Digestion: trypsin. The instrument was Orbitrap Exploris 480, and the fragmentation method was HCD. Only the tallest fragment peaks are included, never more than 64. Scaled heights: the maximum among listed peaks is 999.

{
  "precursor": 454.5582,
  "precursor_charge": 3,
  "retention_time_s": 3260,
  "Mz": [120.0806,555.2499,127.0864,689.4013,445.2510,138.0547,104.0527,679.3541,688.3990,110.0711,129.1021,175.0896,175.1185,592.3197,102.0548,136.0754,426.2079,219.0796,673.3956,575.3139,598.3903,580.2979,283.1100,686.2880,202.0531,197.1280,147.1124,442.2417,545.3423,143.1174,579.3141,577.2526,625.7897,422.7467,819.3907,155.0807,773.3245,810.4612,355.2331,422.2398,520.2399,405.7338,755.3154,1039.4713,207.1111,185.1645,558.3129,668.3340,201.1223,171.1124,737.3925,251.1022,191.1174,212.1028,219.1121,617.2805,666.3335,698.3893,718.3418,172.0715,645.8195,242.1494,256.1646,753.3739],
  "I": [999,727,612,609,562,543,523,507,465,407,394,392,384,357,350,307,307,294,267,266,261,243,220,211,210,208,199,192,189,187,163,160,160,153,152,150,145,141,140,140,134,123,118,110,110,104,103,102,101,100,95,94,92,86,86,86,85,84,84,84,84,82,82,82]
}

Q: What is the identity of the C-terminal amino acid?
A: Arginine, i.e. R.

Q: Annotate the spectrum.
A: 104.0527 [M immonium], 110.0711 [H immonium], 136.0754 [Y immonium], 175.0896 [a2], 175.1185 [y1], 405.7338 [y7 2+], 545.3423 [y5], 580.2979 [y10 2+], 645.8195 [y11 2+], 673.3956 [y6], 810.4612 [y7]

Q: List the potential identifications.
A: AMDYAHQGVTLR
Probability correct: 0.99
Other candidates: none
Probably co-isolated: RGPDEMSFGNVR (3+, m/z 455.55): 426.2079 [b4], 445.2510 [y4], 555.2499 [b5], 592.3197 [y5], 679.3541 [y6], 773.3245 [b7]